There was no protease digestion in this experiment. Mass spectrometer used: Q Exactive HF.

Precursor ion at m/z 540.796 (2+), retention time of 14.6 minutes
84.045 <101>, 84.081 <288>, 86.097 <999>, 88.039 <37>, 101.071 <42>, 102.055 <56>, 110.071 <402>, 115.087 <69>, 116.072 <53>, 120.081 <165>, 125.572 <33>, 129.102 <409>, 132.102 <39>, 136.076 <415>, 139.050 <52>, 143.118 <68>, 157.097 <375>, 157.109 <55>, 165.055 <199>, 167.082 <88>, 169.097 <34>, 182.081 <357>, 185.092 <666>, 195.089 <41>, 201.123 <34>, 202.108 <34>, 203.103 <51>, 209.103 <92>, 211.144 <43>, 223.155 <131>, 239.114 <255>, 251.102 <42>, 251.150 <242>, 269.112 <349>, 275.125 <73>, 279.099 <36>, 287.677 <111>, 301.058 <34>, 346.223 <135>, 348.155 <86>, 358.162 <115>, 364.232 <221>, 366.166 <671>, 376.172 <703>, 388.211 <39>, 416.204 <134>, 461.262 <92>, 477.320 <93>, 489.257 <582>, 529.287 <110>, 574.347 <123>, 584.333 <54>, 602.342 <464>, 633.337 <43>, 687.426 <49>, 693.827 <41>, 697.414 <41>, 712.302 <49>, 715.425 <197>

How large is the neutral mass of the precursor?
In daltons, 1079.577, from (m/z − 1.00728) × 2.

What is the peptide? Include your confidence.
{"THHIIIPSY": "99%"}

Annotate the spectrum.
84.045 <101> none, 84.081 <288> none, 86.097 <999> imm. L/I, 88.039 <37> none, 101.071 <42> none, 102.055 <56> none, 110.071 <402> imm. H, 115.087 <69> none, 116.072 <53> none, 120.081 <165> none, 125.572 <33> none, 129.102 <409> none, 132.102 <39> none, 136.076 <415> imm. Y, 139.050 <52> none, 143.118 <68> none, 157.097 <375> internal-PS-CO, 157.109 <55> none, 165.055 <199> none, 167.082 <88> internal-PS-H2O, 169.097 <34> none, 182.081 <357> y1, 185.092 <666> internal-PS, 195.089 <41> none, 201.123 <34> none, 202.108 <34> none, 203.103 <51> none, 209.103 <92> none, 211.144 <43> internal-IP, 223.155 <131> internal-HI-CO, 239.114 <255> b2, 251.102 <42> y2-H2O, 251.150 <242> internal-HI, 269.112 <349> y2, 275.125 <73> internal-HH, 279.099 <36> none, 287.677 <111> none, 301.058 <34> none, 346.223 <135> none, 348.155 <86> y3-H2O, 358.162 <115> b3-H2O, 364.232 <221> internal-HII, 366.166 <671> y3, 376.172 <703> b3, 388.211 <39> internal-HHI, 416.204 <134> none, 461.262 <92> a4, 477.320 <93> internal-HIII, 489.257 <582> b4, 529.287 <110> none, 574.347 <123> a5, 584.333 <54> b5-H2O, 602.342 <464> b5, 633.337 <43> none, 687.426 <49> a6, 693.827 <41> none, 697.414 <41> b6-H2O, 712.302 <49> none, 715.425 <197> b6

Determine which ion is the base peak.
At m/z 86.097 the ion is imm. L/I, which denotes the immonium ion of leucine or isoleucine.

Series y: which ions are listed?
y1, y2 and y3.

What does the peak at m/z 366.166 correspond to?
m/z 366.166, ion y3, the last 3 residues (PSY), charge 1+.